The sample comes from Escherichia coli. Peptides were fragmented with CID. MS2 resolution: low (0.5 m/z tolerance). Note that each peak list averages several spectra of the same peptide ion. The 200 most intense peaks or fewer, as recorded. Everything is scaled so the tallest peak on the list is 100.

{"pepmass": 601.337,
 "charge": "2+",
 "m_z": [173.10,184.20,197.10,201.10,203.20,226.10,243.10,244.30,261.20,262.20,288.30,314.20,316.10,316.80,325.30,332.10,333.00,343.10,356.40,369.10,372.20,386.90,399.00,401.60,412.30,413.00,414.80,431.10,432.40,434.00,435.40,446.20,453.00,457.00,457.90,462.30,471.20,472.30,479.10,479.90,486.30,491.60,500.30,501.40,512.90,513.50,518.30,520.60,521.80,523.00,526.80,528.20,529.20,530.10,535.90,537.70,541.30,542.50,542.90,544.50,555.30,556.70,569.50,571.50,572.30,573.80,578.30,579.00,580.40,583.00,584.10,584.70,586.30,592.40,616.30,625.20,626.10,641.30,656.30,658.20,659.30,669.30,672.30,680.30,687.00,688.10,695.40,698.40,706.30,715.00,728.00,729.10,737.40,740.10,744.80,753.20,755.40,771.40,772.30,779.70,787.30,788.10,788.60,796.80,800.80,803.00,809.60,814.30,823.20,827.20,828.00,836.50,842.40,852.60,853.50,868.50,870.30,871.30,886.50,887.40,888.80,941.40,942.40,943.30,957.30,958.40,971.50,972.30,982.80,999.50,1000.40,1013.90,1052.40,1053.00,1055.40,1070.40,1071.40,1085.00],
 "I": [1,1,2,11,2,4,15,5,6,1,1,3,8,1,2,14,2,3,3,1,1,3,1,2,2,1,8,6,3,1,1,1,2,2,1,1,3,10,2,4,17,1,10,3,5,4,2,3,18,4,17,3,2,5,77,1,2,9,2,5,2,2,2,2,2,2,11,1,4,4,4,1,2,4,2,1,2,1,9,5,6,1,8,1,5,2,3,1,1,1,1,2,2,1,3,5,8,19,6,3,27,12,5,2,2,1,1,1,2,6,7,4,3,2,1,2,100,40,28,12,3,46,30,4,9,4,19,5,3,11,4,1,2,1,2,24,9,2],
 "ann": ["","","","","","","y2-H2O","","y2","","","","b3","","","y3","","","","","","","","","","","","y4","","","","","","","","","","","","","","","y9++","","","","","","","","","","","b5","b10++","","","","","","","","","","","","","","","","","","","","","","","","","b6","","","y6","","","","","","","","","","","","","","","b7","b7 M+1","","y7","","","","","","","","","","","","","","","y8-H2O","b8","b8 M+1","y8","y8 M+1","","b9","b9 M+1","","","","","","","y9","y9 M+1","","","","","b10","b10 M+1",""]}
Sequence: SDIVDKLVAEL
Chance of being right: 99%
Formula: C53H92N12O19
Calculated mass: 1200.6602 Da
Matched intensity: 56%
Organism: Escherichia coli
Residues the ladder does not order: S1-D2